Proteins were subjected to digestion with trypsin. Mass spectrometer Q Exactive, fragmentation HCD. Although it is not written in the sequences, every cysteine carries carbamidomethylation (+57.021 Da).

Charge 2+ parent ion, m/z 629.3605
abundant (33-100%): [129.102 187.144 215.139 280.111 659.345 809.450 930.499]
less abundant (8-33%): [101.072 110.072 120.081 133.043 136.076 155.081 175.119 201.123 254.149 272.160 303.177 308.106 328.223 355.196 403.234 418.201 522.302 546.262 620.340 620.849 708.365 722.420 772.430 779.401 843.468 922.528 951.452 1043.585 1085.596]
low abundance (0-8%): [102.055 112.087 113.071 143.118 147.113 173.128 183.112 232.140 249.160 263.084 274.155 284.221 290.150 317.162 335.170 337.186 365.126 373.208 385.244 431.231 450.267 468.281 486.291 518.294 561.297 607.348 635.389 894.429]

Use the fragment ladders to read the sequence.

Precursor m/z = 629.3605, charge = 2+, neutral mass = 1256.706 Da.

y fragments, read from the C-terminus, starting with one water and one proton (19.018):
y1 175.119: +156.101 = R
y2 232.140: +57.021 = G
y3 303.177: +71.037 = A
y4 418.201: +115.024 = D
y5 546.262: +128.061 = Q
y6 659.345: +113.083 = L/I
y7 772.430: +113.085 = L/I
y8 843.468: +71.038 = A
y9 930.499: +87.031 = S
y10 1043.585: +113.086 = L/I
What remains between the final y ion and the whole peptide (MH+)? 214.13 = a gap consistent with L/I + T

Reading from the N-terminal end, the b series starts at a proton (1.007):
b2 215.139: +214.132 = a gap consistent with L/I + T
b3 328.223: +113.084 = L/I
b5 486.291: +158.068 = a gap consistent with A + S, or G + T

These singly charged ions give only part of the sequence: [gap 214.132]LSALLQDAGR. Mass does not tell L from I, so L stands for either.

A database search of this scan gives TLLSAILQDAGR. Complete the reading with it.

The gap of 214.132 is TL, calculated 214.132.
Total: 1256.709 Da calculated, 1256.706 Da from the precursor.

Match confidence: near certain, 99%
Identified fragments:
| m/z | ion |
|---|---|
| 175.119 | y1 |
| 232.140 | y2 |
| 303.177 | y3 |
| 418.201 | y4 |
| 546.262 | y5 |
| 659.345 | y6 |
| 772.430 | y7 |
| 843.468 | y8 |
| 930.499 | y9 |
| 1043.585 | y10 |
| 215.139 | b2 |
| 328.223 | b3 |
| 486.291 | b5 |
| 468.281 | b5-H2O |
| 187.144 | a2 |
| 620.849 | precursor-NH3(2+) |
| 173.128 | LS-CO internal |
| 183.112 | LS-H2O internal |
| 201.123 | LS internal |
| 254.149 | LSA-H2O internal |
| 272.160 | LSA internal |
| 385.244 | LLSA internal |
| 101.072 | Imm-Q |
| 112.087 | Imm-R-NH3 |